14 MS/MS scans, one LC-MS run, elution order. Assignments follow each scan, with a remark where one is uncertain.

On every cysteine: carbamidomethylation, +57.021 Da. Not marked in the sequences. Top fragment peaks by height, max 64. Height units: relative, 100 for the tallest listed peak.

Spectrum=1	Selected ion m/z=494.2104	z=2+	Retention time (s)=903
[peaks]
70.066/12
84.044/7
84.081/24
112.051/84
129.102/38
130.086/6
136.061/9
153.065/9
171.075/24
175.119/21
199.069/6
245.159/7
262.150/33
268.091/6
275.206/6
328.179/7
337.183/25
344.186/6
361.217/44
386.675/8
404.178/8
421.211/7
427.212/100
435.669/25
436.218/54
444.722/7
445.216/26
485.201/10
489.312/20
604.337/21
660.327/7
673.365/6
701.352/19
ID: ESS(ph)DKVSR (prob. 95%)
Molecular formula: C35H63N12O19P; Share of listed intensity explained: 36%; Measured neutral mass: 986.406 Da
Fragment annotation:
84.044  immonium E-H2O
84.081  immonium K-NH3
175.119  y1+
199.069  b2-H2O+
245.159  y4++
262.150  y2+
337.183  y6-H3PO4++
361.217  y3+
445.216  parent-H3PO4++
485.201  parent-H2O++
489.312  y4+
604.337  y5+
673.365  y6-H3PO4+

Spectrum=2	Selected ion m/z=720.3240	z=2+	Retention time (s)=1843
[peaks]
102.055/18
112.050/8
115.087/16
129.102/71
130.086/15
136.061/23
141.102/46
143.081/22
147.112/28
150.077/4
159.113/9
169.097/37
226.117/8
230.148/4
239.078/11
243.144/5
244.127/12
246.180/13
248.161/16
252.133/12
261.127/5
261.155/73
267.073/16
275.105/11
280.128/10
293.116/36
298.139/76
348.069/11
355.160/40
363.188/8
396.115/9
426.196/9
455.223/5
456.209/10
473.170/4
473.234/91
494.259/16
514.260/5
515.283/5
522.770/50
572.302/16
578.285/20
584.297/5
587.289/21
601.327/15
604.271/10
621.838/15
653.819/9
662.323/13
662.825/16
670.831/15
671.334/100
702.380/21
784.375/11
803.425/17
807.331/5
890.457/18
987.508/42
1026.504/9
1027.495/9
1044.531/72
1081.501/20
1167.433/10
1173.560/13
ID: S(ph)VEGPSTTKPDNK (prob. 99%)
Molecular formula: C56H95N16O26P; Share of listed intensity explained: 71%; Measured neutral mass: 1438.633 Da
Fragment annotation:
102.055  immonium E
129.102  y1-H2O+
130.086  y1-NH3+
147.112  y1+
169.097  b2-H3PO4+
230.148  int. TK
239.078  a2+
243.144  y2-H2O+
244.127  y2-NH3+
261.155  y2+
267.073  b2+
298.139  b3-H3PO4+
355.160  b4-H3PO4+
396.115  b3+
455.223  y4-H2O+
456.209  y4-NH3+
473.234  y4+
494.259  y9++
514.260  y10-NH3++
515.283  int. PSTTK
522.770  y10++
578.285  y11-H2O++
584.297  y5-NH3+
587.289  y11++
601.327  y5+
671.334  parent-H3PO4++
702.380  y6+
803.425  y7+
890.457  y8+
987.508  y9+
1027.495  y10-NH3+
1044.531  y10+
1081.501  b11-H3PO4+
1173.560  y11+

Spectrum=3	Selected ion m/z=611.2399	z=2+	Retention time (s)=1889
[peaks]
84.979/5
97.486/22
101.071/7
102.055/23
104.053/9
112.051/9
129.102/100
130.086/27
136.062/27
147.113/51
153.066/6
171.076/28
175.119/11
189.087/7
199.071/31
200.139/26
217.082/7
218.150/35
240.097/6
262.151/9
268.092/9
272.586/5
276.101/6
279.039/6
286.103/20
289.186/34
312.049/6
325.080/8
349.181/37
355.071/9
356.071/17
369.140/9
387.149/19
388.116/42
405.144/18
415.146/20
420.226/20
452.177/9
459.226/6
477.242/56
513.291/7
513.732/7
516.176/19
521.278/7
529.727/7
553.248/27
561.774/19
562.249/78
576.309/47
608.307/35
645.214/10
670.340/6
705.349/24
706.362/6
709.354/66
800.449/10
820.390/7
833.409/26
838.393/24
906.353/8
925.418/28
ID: S(ph)ESETSTMAAK (prob. 90%); alternatively SES(ph)ETSTMAAK (prob. 10%)
Molecular formula: C44H77N12O24PS; Share of listed intensity explained: 52%; Measured neutral mass: 1220.465 Da
Fragment annotation for the first candidate:
102.055  immonium E
104.053  immonium M
129.102  y1-H2O+
130.086  y1-NH3+
147.113  y1+
199.071  b2-H3PO4+
200.139  y2-H2O+
218.150  y2+
279.039  b2-H2O+
286.103  b3-H3PO4+
289.186  y3+
415.146  b4-H3PO4+
420.226  y4+
521.278  y5+
562.249  parent-H3PO4++
608.307  y6+
709.354  y7+
820.390  y8-H2O+
838.393  y8+
906.353  b9-H3PO4+
925.418  y9+

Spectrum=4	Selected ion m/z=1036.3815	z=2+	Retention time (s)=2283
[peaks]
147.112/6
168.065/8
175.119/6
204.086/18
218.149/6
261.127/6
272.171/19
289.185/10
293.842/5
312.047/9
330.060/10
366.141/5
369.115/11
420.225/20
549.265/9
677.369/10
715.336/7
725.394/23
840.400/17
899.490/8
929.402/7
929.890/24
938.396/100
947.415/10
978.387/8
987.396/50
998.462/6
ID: DS(ph)EDVSERDS(ph)DKEMAAK (prob. 35%); alternatively DS(ph)EDVS(ph)ERDSDKEMAAK (prob. 30%); alternatively DSEDVS(ph)ERDS(ph)DKEMAAK (prob. 25%)
Measured neutral mass: 2070.748 Da
Fragment annotation for the first candidate:
147.112  y1+
218.149  y2+
289.185  y3+
420.225  y4+
549.265  y5+
987.396  parent-H3PO4++

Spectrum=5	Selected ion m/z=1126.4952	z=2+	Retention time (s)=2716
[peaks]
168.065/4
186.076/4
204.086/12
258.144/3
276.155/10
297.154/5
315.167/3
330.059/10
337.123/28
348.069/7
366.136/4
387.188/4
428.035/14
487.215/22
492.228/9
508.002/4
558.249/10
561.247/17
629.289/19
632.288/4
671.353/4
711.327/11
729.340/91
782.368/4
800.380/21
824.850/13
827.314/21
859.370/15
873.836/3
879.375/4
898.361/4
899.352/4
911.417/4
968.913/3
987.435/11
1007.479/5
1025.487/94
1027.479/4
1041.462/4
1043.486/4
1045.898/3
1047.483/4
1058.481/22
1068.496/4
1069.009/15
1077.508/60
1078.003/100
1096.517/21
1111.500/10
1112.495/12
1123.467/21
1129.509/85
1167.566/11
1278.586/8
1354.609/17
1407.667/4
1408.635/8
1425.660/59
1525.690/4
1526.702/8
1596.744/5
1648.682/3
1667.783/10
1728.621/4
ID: KGEGDAATEQAAPQAPAS(ph)SEEK (prob. 95%)
Molecular formula: C88H143N26O41P; Share of listed intensity explained: 80%; Measured neutral mass: 2250.976 Da
Fragment annotation:
258.144  y2-H2O+
276.155  y2+
297.154  b3-H2O+
315.167  b3+
387.188  y3-H2O+
487.215  b5+
492.228  y4+
558.249  b6+
561.247  y5-H3PO4+
629.289  b7+
632.288  y6-H3PO4+
729.340  y7-H3PO4+
800.380  y8-H3PO4+
827.314  y7+
859.370  b9+
898.361  y8+
987.435  b10+
1025.487  y10-H3PO4+
1058.481  b11+
1077.508  parent-H3PO4++
1078.003  parent-H3PO4++ isotope
1096.517  y11-H3PO4+
1111.500  b12-H2O+
1112.495  b12-NH3+
1123.467  y10+
1129.509  b12+
1167.566  y12-H3PO4+
1354.609  b14+
1407.667  b15-H2O+
1408.635  b15-NH3+
1425.660  b15+
1525.690  y15-H3PO4+
1596.744  y16-H3PO4+
1667.783  y17-H3PO4+

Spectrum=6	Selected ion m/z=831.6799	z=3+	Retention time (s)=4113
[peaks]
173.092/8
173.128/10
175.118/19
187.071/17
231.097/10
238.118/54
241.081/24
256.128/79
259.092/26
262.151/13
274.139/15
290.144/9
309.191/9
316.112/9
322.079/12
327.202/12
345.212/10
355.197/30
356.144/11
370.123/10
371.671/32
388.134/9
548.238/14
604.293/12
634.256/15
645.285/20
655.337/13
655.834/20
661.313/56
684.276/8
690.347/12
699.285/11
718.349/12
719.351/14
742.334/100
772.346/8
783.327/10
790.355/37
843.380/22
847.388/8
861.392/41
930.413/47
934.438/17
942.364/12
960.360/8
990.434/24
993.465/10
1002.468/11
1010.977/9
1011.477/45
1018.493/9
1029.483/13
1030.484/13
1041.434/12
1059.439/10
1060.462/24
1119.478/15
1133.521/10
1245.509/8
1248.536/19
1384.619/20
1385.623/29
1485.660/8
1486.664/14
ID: EEEGKEEEVGEEEEAEGGEEAAK (prob. 99%)
Molecular formula: C99H153N25O50; Share of listed intensity explained: 30%; Measured neutral mass: 2492.018 Da
Fragment annotation:
231.097  a2+
241.081  b2-H2O+
259.092  b2+
274.139  y5++
316.112  int. EEG
370.123  b3-H2O+
388.134  b3+
604.293  y6+
661.313  y7+
684.276  b6-H2O+
772.346  y8-H2O+
790.355  y8+
843.380  y9-H2O+
861.392  y9+
942.364  b8-H2O+
990.434  y10+
1041.434  b9-H2O+
1059.439  b9+
1119.478  y11+
1245.509  b11+

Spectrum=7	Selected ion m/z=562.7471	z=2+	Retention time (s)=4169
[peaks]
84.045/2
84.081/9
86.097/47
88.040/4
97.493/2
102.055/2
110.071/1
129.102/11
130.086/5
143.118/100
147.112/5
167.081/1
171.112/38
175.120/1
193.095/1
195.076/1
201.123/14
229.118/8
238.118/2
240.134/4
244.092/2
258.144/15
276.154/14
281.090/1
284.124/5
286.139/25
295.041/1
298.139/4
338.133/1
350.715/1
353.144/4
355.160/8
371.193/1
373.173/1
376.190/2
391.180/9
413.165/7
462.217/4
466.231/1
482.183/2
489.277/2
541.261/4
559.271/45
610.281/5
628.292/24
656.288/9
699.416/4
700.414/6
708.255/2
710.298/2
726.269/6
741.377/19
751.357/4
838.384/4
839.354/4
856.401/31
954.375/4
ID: GIDEGPES(ph)LK (prob. 90%)
Molecular formula: C44H74N11O21P; Share of listed intensity explained: 66%; Measured neutral mass: 1123.480 Da
Fragment annotation:
84.045  immonium E-H2O
84.081  immonium K-NH3
86.097  immonium L/I
88.040  immonium D
102.055  immonium E
129.102  y1-H2O+
130.086  y1-NH3+
143.118  a2+
147.112  y1+
171.112  b2+
201.123  int. ID-CO
229.118  int. ID
258.144  a3+
281.090  int. S(ph)L
284.124  int. EGP
286.139  b3+
371.193  y7-H3PO4++
413.165  int. EGPE
741.377  y7-H3PO4+
839.354  y7+
856.401  y8-H3PO4+
954.375  y8+

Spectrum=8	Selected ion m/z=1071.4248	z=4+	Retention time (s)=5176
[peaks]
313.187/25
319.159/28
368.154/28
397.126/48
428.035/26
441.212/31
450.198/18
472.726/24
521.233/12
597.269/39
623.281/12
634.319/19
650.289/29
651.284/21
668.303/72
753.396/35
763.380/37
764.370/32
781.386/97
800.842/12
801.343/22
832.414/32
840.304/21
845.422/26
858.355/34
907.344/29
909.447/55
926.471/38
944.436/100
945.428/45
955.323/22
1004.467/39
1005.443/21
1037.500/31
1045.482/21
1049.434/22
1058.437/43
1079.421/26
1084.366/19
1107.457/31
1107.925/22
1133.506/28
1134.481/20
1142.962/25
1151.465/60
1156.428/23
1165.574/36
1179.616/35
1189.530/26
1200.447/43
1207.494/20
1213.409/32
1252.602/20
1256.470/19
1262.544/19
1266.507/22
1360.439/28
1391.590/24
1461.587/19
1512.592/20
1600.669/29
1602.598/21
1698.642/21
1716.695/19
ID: FTGYQAIQQQSSSETEGEGGNTADAS(ph)S(ph)EEEGDRVEEDGK (prob. 75%); alternatively other (prob. 25%)
Measured neutral mass: 4281.670 Da
Fragment annotation:
313.187  int. QAI
319.159  y3+
450.198  int. TGYQ
597.269  b5+
650.289  b6-H2O+
651.284  b6-NH3+
668.303  b6+
753.396  a7+
763.380  b7-H2O+
764.370  b7-NH3+
781.386  b7+
832.414  y7+
907.344  y16-H3PO4++
909.447  b8+
1004.467  y9+
1037.500  b9+
1133.506  y10+
1156.428  y21++
1165.574  b10+
1200.447  y23-H3PO4++
1252.602  b11+
1262.544  y11+
1391.590  y12+
1698.642  y15-H3PO4+

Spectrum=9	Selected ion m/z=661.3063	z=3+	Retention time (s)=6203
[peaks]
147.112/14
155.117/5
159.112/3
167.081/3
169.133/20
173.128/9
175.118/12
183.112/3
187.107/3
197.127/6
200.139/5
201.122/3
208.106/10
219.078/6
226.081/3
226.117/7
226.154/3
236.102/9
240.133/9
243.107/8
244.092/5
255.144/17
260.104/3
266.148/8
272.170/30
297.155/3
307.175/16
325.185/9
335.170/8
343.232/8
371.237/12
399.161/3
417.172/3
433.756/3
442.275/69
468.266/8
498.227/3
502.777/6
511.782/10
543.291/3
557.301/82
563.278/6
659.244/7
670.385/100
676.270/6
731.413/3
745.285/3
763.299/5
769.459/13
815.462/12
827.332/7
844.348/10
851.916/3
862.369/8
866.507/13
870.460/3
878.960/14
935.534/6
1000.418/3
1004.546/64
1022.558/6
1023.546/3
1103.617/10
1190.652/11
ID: AGMSSNQSVSS(ph)PVLDAVPR (prob. 98%)
Molecular formula: C78H133N24O32PS; Share of listed intensity explained: 60%; Measured neutral mass: 1980.897 Da
Fragment annotation:
159.112  int. SV-CO
169.133  int. PV-CO
175.118  y1+
187.107  int. SV
197.127  int. PV
219.078  int. MS
243.107  int. NQ
255.144  y2-NH3+
260.104  b3+
272.170  y2+
371.237  y3+
417.172  int. SSNQ
433.756  y8++
442.275  y4+
468.266  y9-H3PO4++
511.782  y10-H3PO4++
557.301  y5+
659.244  b7-NH3+
670.385  y6+
676.270  b7+
745.285  b8-H2O+
763.299  b8+
769.459  y7+
862.369  b9+
866.507  y8+
935.534  y9-H3PO4+
1022.558  y10-H3PO4+

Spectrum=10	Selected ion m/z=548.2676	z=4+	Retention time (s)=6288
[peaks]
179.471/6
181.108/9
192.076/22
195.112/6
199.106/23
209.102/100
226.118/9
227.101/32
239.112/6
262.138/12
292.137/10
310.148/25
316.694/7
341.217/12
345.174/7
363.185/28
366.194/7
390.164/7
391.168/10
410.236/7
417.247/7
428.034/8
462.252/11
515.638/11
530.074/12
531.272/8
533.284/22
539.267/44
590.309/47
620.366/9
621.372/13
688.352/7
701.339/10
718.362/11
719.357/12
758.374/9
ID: AHTPQS(ph)PHKHLGTQGAVTDK (prob. 80%); alternatively AHTPQSPHKHLGT(ph)QGAVTDK (prob. 10%); alternatively other (prob. 10%)
Measured neutral mass: 2189.041 Da
Fragment annotation for the first candidate:
181.108  a2+
199.106  int. TP
209.102  b2+
226.118  int. PQ
239.112  int. HT
262.138  y2+
292.137  b3-H2O+
310.148  b3+
345.174  y3-H2O+
363.185  y3+
462.252  y4+
533.284  y5+
590.309  y6+
701.339  b7-H3PO4+
718.362  y7+

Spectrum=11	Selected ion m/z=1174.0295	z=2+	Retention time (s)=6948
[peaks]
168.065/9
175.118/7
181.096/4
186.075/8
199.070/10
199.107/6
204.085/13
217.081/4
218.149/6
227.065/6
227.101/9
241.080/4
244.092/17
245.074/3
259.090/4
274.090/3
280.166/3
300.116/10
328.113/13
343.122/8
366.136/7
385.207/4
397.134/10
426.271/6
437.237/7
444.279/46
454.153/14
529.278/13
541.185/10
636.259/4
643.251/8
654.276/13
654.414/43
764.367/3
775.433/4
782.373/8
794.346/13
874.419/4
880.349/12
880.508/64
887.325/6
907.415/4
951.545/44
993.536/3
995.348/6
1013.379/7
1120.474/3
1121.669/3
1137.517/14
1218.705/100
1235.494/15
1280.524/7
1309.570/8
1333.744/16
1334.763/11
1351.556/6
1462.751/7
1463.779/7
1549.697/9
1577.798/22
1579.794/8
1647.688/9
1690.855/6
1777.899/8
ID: GSS(ph)EESLDEDPGLAPEPLPTVK (prob. 65%); alternatively GS(ph)SEESLDEDPGLAPEPLPTVK (prob. 20%); alternatively GSSEES(ph)LDEDPGLAPEPLPTVK (prob. 15%)
Measured neutral mass: 2346.044 Da
Fragment annotation for the first candidate:
181.096  int. PT-H2O
199.070  int. ES-H2O
199.107  int. PT
217.081  int. ES
227.065  int. DE-H2O
227.101  int. PE
241.080  int. EE-H2O
245.074  int. DE
259.090  int. EE
343.122  b4-H3PO4+
426.271  y4-H2O+
437.237  int. PEPL
444.279  y4+
654.414  y6+
880.508  y8+
951.545  y9+
1218.705  y12+
1333.744  y13+
1462.751  y14+
1577.798  y15+
1777.899  y17+

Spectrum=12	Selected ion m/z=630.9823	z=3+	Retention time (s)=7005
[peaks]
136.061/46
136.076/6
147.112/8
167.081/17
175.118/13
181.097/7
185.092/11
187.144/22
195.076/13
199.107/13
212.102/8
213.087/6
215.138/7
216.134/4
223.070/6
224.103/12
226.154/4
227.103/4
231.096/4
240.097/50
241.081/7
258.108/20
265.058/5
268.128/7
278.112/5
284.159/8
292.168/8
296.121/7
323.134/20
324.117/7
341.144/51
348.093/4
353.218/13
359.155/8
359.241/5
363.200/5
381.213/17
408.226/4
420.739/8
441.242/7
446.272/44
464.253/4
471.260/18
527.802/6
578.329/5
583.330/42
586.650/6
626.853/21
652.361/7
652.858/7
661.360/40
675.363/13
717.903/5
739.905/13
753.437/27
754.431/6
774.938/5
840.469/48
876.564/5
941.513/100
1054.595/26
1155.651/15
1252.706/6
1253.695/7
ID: EQTLS(ph)PTITSGLHSIAR (prob. 99%)
Molecular formula: C77H132N23O30P; Share of listed intensity explained: 66%; Measured neutral mass: 1889.925 Da
Fragment annotation:
175.118  y1+
181.097  int. PT-H2O
187.144  int. TL-CO
199.107  int. PT
215.138  int. TL
240.097  b2-H2O+
241.081  b2-NH3+
258.108  b2+
265.058  int. S(ph)P
292.168  y5++
341.144  b3-H2O+
359.155  b3+
359.241  y3+
420.739  y8++
446.272  y4+
471.260  y9++
527.802  y10++
578.329  y11++
583.330  y5+
626.853  y12++
661.360  y13-H3PO4++
717.903  y14-H3PO4++
753.437  y7+
840.469  y8+
941.513  y9+
1054.595  y10+
1155.651  y11+
1252.706  y12+

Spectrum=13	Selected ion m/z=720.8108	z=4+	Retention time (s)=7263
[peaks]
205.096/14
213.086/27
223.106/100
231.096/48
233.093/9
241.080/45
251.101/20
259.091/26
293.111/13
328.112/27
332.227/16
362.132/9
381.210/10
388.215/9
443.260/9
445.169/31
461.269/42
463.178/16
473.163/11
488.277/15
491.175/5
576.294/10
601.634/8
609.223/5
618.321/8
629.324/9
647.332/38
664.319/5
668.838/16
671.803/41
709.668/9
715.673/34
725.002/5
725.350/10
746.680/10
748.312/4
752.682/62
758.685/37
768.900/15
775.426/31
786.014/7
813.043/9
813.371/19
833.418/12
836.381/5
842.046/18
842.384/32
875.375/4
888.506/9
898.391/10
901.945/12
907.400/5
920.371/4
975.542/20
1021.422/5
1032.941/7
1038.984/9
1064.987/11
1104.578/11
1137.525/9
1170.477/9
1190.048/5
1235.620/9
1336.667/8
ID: EESYES(ph)SGEHESLTMESLKADEGKK (prob. 50%); alternatively EESYESS(ph)GEHESLTMESLKADEGKK (prob. 45%); alternatively EES(ph)YESSGEHESLTMESLKADEGKK (prob. 5%)
Measured neutral mass: 2879.214 Da
Fragment annotation for the first candidate:
223.106  int. SY-CO
231.096  a2+
233.093  int. TM
241.080  b2-H2O+
251.101  int. SY
259.091  b2+
293.111  int. YE
328.112  b3-H2O+
332.227  y3+
388.215  y7++
443.260  y4-H2O+
461.269  y4+
488.277  y9++
491.175  b4-H2O+
576.294  y5+
601.634  y16+++
618.321  y11++
629.324  y6-H2O+
647.332  y6+
668.838  y12++
768.900  y14++
775.426  y7+
833.418  y15++
888.506  y8+
901.945  y16++
975.542  y9+
1104.578  y10+
1137.525  y21-H3PO4++
1235.620  y11+
1336.667  y12+

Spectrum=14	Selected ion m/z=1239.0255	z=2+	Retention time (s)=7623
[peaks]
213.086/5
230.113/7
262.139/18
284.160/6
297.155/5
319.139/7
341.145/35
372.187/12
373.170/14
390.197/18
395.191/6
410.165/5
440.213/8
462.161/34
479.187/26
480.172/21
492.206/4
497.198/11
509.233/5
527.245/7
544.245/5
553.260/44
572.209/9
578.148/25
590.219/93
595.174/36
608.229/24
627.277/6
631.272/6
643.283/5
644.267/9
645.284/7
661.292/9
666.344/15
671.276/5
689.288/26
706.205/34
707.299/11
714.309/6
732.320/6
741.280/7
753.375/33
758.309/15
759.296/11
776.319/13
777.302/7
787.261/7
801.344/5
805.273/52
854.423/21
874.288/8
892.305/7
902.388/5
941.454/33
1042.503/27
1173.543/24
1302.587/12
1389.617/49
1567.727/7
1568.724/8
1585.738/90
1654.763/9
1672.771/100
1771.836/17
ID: (pyro)-QSS(ph)PDQVSPVSEMTSTSLYQDK (prob. 75%); alternatively (pyro)-QS(ph)SPDQVSPVSEMTSTSLYQDK (prob. 20%)
Measured neutral mass: 2476.036 Da
Fragment annotation for the first candidate:
213.086  int. PD
262.139  y2+
284.160  int. VSP
341.145  int. PDQ
372.187  y3-H2O+
373.170  y3-NH3+
390.197  y3+
440.213  int. PDQV
480.172  b5-H3PO4+
527.245  int. PDQVS
544.245  int. PVSEM
553.260  y4+
578.148  b5+
608.229  b6-H3PO4+
643.283  y11-NH3++
666.344  y5+
706.205  b6+
707.299  b7-H3PO4+
753.375  y6+
787.261  b7-H2O+
805.273  b7+
854.423  y7+
874.288  b8-H2O+
892.305  b8+
941.454  y8+
1042.503  y9+
1173.543  y10+
1302.587  y11+
1389.617  y12+
1567.727  y14-H2O+
1568.724  y14-H2O+ isotope
1585.738  y14+
1654.763  y15-H2O+
1672.771  y15+
1771.836  y16+

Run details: Species listed for the study: Macaca mulatta and Rattus norvegicus. The sample: material: dorsolateral prefrontal cortex; time: 15.5 years of age; age group: young; extract: heat-stable fraction, TiO2 phosphopeptide enrichment. The digestion used trypsin. Source instrument: Q Exactive.